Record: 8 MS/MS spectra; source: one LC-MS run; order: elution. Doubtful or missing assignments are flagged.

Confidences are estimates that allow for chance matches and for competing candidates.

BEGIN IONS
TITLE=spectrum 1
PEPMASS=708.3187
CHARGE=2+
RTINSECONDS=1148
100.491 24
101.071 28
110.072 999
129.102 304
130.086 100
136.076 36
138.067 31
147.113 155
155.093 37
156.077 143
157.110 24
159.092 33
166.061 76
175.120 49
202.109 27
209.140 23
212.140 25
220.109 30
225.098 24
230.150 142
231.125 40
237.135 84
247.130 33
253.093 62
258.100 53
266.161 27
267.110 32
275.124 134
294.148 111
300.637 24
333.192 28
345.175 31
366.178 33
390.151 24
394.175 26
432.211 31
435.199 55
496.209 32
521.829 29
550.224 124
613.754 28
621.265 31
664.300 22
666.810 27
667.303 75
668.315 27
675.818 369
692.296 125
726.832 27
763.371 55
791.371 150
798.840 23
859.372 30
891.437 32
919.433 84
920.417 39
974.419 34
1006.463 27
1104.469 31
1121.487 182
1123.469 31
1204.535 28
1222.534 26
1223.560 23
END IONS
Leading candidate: RYDDAAVQSDM[Oxidation]K selected as M+1
Probability correct: 99%
Calculated monoisotopic mass: 1413.6194 Da; Share of listed intensity explained: 46%
Annotation: {"101.07": "Q immonium", "129.10": "y1-H2O", "130.09": "y1-NH3", "136.08": "Y immonium", "147.11": "y1", "230.15": "y2-CH4SO", "294.15": "y2", "345.18": "y3-CH4SO", "432.21": "y4-CH4SO", "435.20": "b3", "496.21": "y4", "550.22": "b4", "621.27": "b5", "675.82": "parent-CH4SO(2+)", "692.30": "b6", "763.37": "a7", "791.37": "b7", "891.44": "a8", "919.43": "b8", "1006.46": "b9", "1104.47": "b10-NH3", "1121.49": "b10"}

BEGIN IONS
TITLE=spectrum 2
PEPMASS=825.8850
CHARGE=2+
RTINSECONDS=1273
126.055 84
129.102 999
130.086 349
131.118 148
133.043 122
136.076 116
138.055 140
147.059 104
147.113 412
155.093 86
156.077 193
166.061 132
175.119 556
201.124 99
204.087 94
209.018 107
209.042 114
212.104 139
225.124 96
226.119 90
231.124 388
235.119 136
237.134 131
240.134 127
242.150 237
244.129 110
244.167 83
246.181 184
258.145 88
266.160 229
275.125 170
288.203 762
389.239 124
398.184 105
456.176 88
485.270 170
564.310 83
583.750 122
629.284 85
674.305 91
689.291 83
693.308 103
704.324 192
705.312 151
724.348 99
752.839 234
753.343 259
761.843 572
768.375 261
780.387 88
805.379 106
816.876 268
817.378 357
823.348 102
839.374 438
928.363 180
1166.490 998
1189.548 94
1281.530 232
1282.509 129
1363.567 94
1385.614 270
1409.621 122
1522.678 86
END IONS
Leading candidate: IQKDPNDQC[Carbamidomethyl]SFE[Methyl]R
Probability correct: 25%
Other contenders: IQKDPND[Methyl]QC[Carbamidomethyl]SFER (confidence 10%)
The fragments leave the site open.
Annotation for the first candidate: {"133.04": "C(cam) immonium", "175.12": "y1", "225.12": "b2-NH3", "242.15": "b2", "485.27": "b4", "564.31": "b5-H2O", "583.75": "y9(2+)", "705.31": "y11(2+)", "816.88": "parent-H2O(2+)", "817.38": "parent-NH3(2+)", "823.35": "y6-NH3", "1166.49": "y9", "1281.53": "y10", "1409.62": "y11"}

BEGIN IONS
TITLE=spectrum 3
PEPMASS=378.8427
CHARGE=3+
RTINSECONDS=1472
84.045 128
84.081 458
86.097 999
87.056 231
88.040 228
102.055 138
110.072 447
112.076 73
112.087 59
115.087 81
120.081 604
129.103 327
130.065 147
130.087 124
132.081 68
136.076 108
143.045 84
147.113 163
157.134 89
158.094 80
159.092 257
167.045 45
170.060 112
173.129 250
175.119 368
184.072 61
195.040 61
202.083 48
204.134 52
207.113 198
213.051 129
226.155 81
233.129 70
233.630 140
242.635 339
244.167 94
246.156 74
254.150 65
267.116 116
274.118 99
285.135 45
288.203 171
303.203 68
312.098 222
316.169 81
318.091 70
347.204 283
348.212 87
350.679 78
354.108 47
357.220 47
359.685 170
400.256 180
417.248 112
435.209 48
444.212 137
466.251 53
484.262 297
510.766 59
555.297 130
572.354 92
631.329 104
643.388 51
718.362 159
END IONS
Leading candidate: NDWSFHTAR selected as M+1
Probability correct: 99%
Calculated monoisotopic mass: 1132.5050 Da; Share of listed intensity explained: 45%
Annotation: {"87.06": "a1", "88.04": "D immonium", "110.07": "H immonium", "112.09": "R-NH3 immonium", "120.08": "F immonium", "158.09": "y1-NH3", "159.09": "W immonium", "175.12": "y1", "202.08": "a2", "213.05": "b2-NH3", "233.63": "y4-H2O(2+)", "242.64": "y4(2+)", "246.16": "y2", "274.12": "int WS", "285.14": "int FH", "316.17": "y5(2+)", "347.20": "y3", "350.68": "y6-H2O(2+)", "359.69": "y6(2+)", "444.21": "y7-NH3(2+)", "466.25": "y4-H2O", "484.26": "y4", "631.33": "y5", "718.36": "y6"}

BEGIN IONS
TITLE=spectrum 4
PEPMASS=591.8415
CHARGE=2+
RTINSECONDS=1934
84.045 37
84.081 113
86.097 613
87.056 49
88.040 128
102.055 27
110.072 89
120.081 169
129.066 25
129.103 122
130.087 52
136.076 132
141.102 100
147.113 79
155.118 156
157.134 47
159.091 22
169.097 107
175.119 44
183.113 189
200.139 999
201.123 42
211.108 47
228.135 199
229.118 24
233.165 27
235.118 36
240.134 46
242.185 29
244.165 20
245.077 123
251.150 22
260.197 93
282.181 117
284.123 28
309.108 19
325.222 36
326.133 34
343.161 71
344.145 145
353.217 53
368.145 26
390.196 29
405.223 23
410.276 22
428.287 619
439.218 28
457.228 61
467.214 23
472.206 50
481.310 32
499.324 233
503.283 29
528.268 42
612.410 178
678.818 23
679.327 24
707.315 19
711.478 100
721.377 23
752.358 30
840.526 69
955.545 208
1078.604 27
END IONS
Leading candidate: NIN[Deamidated]EVIAPALK
Probability correct: 99%
Calculated monoisotopic mass: 1181.6656 Da; Share of listed intensity explained: 76%
Annotation: {"84.05": "E-H2O immonium", "84.08": "K-NH3 immonium", "86.10": "L/I immonium", "87.06": "a1", "102.06": "E immonium", "129.10": "y1-H2O", "130.09": "y1-NH3", "141.10": "int AP-CO", "147.11": "y1", "169.10": "int AP", "200.14": "a2", "201.12": "int IN[Deamidated]-CO", "211.11": "b2-NH3", "228.14": "b2", "229.12": "int IN[Deamidated]", "240.13": "int APA", "242.19": "y2-H2O", "245.08": "int N[Deamidated]E", "260.20": "y2", "282.18": "int IAP", "326.13": "b3-NH3", "343.16": "b3", "344.15": "int N[Deamidated]EV", "353.22": "int IAPA", "410.28": "y4-H2O", "428.29": "y4", "457.23": "int IN[Deamidated]EV", "472.21": "b4", "499.32": "y5", "612.41": "y6", "711.48": "y7", "840.53": "y8", "955.55": "y9"}

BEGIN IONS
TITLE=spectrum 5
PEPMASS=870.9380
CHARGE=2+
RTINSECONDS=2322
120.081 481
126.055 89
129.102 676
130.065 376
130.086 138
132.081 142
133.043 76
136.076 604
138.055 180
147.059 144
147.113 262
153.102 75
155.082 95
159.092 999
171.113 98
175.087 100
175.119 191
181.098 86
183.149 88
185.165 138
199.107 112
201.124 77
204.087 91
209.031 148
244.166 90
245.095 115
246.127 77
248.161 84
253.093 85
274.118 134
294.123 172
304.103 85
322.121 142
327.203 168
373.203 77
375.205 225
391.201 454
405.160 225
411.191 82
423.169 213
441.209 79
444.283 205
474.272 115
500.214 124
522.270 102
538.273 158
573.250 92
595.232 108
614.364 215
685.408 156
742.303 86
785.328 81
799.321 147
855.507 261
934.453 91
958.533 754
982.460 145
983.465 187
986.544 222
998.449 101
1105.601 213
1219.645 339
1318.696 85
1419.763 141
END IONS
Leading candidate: C[Propionamide]FTVNFPLSQLTGSR
Probability correct: 40%
Annotation: {"120.08": "F immonium", "147.06": "a1", "175.12": "y1", "294.12": "a2", "322.12": "b2", "405.16": "b3-H2O", "423.17": "b3", "958.53": "y9", "1105.60": "y10", "1219.65": "y11", "1318.70": "y12", "1419.76": "y13"}

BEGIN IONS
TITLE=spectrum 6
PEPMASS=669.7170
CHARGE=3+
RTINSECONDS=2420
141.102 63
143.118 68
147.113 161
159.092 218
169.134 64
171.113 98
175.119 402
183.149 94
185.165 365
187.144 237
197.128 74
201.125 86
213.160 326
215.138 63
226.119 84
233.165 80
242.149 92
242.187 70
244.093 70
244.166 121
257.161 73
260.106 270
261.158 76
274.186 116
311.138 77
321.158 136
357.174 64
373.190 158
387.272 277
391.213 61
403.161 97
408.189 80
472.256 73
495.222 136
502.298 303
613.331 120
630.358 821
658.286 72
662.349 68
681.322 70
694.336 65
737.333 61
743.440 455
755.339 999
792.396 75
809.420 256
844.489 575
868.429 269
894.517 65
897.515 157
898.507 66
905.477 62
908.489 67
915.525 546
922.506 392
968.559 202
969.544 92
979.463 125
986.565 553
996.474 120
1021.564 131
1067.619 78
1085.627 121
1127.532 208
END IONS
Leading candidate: LKQQ[Deamidated]YFLVAATLQDIVR
Probability correct: 55%
Other contenders: LKQ[Deamidated]QYFLVAATLQDIVR (confidence 45%)
The fragments leave the site open.
Annotation for the first candidate: {"143.12": "int VA-CO", "171.11": "int VA", "175.12": "y1", "185.17": "int LV-CO", "187.14": "int TL-CO", "197.13": "int TL-H2O", "213.16": "int LV", "215.14": "int TL", "233.17": "int FL-CO", "242.15": "int LQ", "242.19": "b2", "244.09": "int QD", "257.16": "y2-NH3", "261.16": "int FL", "274.19": "y2", "311.14": "int YF", "357.17": "int LQD", "387.27": "y3", "502.30": "y4", "613.33": "y5-NH3", "630.36": "y5", "662.35": "b5", "743.44": "y6", "792.40": "b6-NH3", "809.42": "b6", "844.49": "y7", "897.52": "y8-H2O", "898.51": "y8-NH3", "905.48": "b7-NH3", "915.53": "y8", "922.51": "b7", "968.56": "y9-H2O", "969.54": "y9-NH3", "986.57": "y9", "1021.56": "b8", "1067.62": "y10-H2O", "1085.63": "y10"}

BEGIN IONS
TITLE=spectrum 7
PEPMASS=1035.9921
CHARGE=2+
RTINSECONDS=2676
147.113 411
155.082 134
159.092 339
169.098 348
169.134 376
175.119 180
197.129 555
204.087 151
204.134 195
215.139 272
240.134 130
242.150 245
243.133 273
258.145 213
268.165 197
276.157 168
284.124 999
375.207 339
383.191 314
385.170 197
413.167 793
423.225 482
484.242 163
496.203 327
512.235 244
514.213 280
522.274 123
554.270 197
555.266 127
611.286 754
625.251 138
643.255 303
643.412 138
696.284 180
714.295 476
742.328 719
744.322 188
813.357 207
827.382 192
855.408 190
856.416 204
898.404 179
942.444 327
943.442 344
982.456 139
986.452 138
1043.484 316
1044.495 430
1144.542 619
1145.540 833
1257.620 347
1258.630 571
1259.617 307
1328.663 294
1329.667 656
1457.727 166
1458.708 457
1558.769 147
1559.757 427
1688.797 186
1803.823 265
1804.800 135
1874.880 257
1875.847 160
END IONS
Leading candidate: VPADETEALTTSLMGMFEK selected as M+1
Probability correct: 99%
Calculated monoisotopic mass: 2068.9697 Da; Share of listed intensity explained: 63%
Annotation: {"147.11": "y1", "169.13": "a2", "197.13": "b2", "258.15": "y2-H2O", "268.17": "b3", "276.16": "y2", "284.12": "int PAD", "383.19": "b4", "413.17": "int PADE", "423.23": "y3", "484.24": "a5", "512.24": "b5", "514.21": "int PADET", "554.27": "y4", "611.29": "y5", "643.26": "int PADETE", "742.33": "b7", "813.36": "b8", "855.41": "y7", "856.42": "y7 M+1", "942.44": "y8", "943.44": "y8 M+1", "1043.48": "y9", "1044.50": "y9 M+1", "1144.54": "y10", "1145.54": "y10 M+1", "1257.62": "y11", "1258.63": "y11 M+1", "1328.66": "b13", "1329.67": "b13 M+1", "1558.77": "y14"}

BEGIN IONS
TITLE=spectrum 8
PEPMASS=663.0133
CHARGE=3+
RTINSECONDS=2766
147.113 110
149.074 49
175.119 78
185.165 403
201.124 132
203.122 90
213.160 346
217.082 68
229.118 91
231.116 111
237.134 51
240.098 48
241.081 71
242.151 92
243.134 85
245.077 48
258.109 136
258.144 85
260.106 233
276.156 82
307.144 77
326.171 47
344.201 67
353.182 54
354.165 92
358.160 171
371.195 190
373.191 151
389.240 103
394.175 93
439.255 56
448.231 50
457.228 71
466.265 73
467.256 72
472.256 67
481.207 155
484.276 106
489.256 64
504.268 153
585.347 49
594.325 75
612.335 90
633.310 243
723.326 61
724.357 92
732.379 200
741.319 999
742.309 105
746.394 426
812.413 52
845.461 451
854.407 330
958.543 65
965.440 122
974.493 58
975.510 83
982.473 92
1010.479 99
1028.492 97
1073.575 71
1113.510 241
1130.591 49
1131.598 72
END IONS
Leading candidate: QELLQEATDIVLEDLEK selected as M+1
Probability correct: 99%
Calculated monoisotopic mass: 1985.0205 Da; Share of listed intensity explained: 40%
Annotation: {"147.11": "y1", "240.10": "b2-H2O", "241.08": "b2-NH3", "258.11": "b2", "258.14": "y2-H2O", "276.16": "y2", "353.18": "b3-H2O", "354.17": "b3-NH3", "358.16": "int LED", "371.20": "b3", "389.24": "y3", "457.23": "int VLED", "466.27": "b4-H2O", "467.26": "b4-NH3", "484.28": "b4", "504.27": "y4", "594.33": "b5-H2O", "612.34": "b5", "633.31": "y5", "724.36": "b6-NH3", "746.39": "y6", "812.41": "b7", "845.46": "y7", "958.54": "y8", "1010.48": "b9-H2O", "1028.49": "b9", "1073.58": "y9"}

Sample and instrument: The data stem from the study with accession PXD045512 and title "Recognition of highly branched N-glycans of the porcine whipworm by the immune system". Species sampled: Trichuris suis. Digestion was done with trypsin. Measurements were performed with Q Exactive as the instrument.